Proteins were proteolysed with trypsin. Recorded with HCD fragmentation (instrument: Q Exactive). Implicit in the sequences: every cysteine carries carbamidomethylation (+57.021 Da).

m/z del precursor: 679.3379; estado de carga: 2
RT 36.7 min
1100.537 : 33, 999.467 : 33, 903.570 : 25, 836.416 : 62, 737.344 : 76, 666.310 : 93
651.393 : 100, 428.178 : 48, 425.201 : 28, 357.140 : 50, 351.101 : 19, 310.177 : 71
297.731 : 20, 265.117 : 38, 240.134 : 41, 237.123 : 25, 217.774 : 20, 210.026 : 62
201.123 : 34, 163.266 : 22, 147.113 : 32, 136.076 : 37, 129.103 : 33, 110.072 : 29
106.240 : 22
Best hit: GTVTYVAPSGN(deam)YK [very strong, 98%]
Formula: C61H92N14O21
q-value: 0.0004
Neutral mass: 1356.661 Da
Order not shown by the fragments: G1-V3, P8-G10
Peak labels:
1100.537 : 33 [y10], 999.467 : 33 [y9], 903.570 : 25 [?], 836.416 : 62 [y8], 737.344 : 76 [y7], 666.310 : 93 [y6]
651.393 : 100 [?], 428.178 : 48 [?], 425.201 : 28 [y3], 357.140 : 50 [int. PSGN(deam)], 351.101 : 19 [?], 310.177 : 71 [y2]
297.731 : 20 [?], 265.117 : 38 [int. TY], 240.134 : 41 [b3-H2O], 237.123 : 25 [int. TY-CO], 217.774 : 20 [?], 210.026 : 62 [?]
201.123 : 34 [int. TV], 163.266 : 22 [?], 147.113 : 32 [y1], 136.076 : 37 [immonium Y], 129.103 : 33 [y1-H2O], 110.072 : 29 [?]
106.240 : 22 [?]